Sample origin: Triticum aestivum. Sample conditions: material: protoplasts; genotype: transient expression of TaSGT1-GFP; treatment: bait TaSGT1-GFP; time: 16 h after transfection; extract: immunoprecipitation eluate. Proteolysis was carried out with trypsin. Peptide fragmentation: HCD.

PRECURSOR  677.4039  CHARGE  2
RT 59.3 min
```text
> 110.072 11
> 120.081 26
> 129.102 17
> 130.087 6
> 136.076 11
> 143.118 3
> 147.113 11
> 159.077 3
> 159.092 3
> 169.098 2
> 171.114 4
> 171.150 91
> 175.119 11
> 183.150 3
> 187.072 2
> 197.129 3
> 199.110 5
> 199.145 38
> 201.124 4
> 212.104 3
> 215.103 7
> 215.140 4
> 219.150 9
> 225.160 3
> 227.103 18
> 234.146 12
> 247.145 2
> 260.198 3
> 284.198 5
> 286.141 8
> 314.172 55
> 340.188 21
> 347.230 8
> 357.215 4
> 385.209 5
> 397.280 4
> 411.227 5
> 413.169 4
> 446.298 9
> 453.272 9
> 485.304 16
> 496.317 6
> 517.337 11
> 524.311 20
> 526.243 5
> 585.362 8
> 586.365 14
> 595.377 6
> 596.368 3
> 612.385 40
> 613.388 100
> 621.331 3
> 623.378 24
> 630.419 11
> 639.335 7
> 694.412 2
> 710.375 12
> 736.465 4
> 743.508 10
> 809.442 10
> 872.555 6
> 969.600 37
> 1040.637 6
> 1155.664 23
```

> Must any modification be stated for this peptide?
No, none.

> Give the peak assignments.
147.113 [y1], 234.146 [y2], 347.230 [y3], 446.298 [y4], 517.337 [y5], 630.419 [y6], 743.508 [y7], 872.555 [y8], 969.600 [y9], 485.304 [y9++], 1040.637 [y10], 1155.664 [y11], 199.145 [b2], 314.172 [b3], 385.209 [b4], 129.102 [y1-H2O], 130.087 [y1-NH3], 613.388 [y6-NH3], 171.150 [a2], 357.215 [a4], 143.118 [int(AV-CO)], 159.077 [int(DA-CO)], 169.098 [int(AP)], 171.114 [int(AV)], 187.072 [int(DA)], 199.110 [int(PE-CO)], 201.124 [int(IS)], 215.103 [int(VD)], 227.103 [int(PE)], 284.198 [int(LAV)], 286.141 [int(VDA)], 340.188 [int(PEI)], 397.280 [int(ILAV)], 411.227 [int(APEI)], 413.169 [int(DAPE)], 453.272 [int(PEIL)], 524.311 [int(PEILA)], 623.378 [int(PEILAV)]

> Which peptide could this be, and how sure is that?
VVDAPEILAVISK (high, 99%)

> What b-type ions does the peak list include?
b2, b3 and b4.

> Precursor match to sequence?
Theory gives m/z 677.4030; the error is then +1.3 ppm.

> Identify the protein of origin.
26S proteasome regulatory subunit RPN7 (CFC21_083557, A0A9R1I7Y7), residues 253 to 265; number of other genes with the same peptide: 3.

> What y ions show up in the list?
y1, y2, y3, y4, y5, y6, y7, y8, y9, y10 and y11.